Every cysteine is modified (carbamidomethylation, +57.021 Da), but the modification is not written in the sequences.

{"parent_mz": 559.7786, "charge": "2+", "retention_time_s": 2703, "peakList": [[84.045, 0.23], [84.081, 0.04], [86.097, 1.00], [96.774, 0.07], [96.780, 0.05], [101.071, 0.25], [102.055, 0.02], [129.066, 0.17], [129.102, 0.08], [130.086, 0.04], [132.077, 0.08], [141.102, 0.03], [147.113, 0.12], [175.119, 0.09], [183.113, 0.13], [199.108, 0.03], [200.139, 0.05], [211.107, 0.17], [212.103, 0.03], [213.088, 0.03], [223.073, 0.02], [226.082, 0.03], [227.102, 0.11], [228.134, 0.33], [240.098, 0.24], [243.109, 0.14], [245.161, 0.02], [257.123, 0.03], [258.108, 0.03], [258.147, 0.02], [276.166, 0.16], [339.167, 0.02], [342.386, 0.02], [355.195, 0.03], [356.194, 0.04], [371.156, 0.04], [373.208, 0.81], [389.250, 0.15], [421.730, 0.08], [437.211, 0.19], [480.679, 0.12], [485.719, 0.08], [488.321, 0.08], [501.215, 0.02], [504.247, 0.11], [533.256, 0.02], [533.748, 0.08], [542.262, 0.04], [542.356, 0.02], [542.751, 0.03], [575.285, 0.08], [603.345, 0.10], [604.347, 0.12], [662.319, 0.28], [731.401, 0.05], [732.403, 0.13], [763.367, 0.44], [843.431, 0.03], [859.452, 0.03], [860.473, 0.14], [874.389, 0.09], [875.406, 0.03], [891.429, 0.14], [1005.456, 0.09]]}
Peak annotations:
* 147.113 = y(1) +K
* 373.208 = y(3) +PE
* 504.247 = y(4) +M
* 575.285 = y(5) +A
* 662.319 = y(6) +S
* 763.367 = y(7) +T
* 891.429 = y(8) +Q
* 1005.456 = y(9) +N
* 228.134 = b(2) +IN
* 356.194 = b(3) +Q
* 129.102 = y(1)-H2O
* 130.086 = y(1)-NH3
* 258.147 = y(2)-H2O
* 355.195 = y(3)-H2O
* 874.389 = y(8)-NH3
* 437.211 = y(8)-H2O^2
* 211.107 = b(2)-NH3
* 339.167 = b(3)-NH3
* 200.139 = a(2)
* 199.108 = internal PE-CO
* 227.102 = internal PE
* 243.109 = internal NQ
* 84.045 = imm. E-H2O
* 84.081 = imm. K-NH3
* 86.097 = imm. L/I
* 101.071 = imm. Q
* 102.055 = imm. E
Putative peptide: INQTSAMPEK
Confidence: 99%
Also possible: none
Mods: none; Calculated mass: 1117.5438 Da; Source protein: tRNA-dihydrouridine(20/20a) synthase (dusA, Q8X5V6); Location: 10-19; Taxon: Escherichia coli; Residues whose order the peaks leave open: P8-E9
Likely also present: EQQQDVITR (2+), giving y(1) 175.119, b(2) 258.108, y(2) 276.166, y(3) 389.250, y(4) 488.321, y(5) 603.345, y(6) 731.401

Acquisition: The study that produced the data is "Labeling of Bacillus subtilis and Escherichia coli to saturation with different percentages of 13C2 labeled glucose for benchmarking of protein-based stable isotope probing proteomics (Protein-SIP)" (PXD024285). Species listed for the study: Escherichia coli and Bacillus subtilis subsp. subtilis 6051-HGW. Conditions of this sample: strain: K12; material: cells; medium: M9 minimal medium with glucose; treatment: glucose-2-13C labeling; dose: 0% 13C2 glucose (natural abundance). Digest: trypsin. The instrument in this experiment was Q Exactive Plus; ions were fragmented by HCD.